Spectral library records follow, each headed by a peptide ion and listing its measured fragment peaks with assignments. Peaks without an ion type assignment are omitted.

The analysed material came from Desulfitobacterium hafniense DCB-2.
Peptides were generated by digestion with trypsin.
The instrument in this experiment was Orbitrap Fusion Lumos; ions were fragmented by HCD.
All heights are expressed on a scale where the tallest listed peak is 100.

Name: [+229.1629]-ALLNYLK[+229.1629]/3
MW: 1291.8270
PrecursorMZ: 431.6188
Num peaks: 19
136.077 67 imm(Y)
228.136 1 internal-LN
230.172 22 tag ion
273.214 9 a1
301.209 39 b1
359.252 3 y1-NH3
376.279 100 y1
386.299 15 a2
414.294 90 b2
489.364 40 y2
499.384 7 a3
527.379 44 b3
613.428 10 a4
641.423 55 b4
652.428 8 y3
766.472 1 y4
776.492 6 a5
787.462 1 b5-NH3
804.487 4 b5
Estimated confidence: high, 99%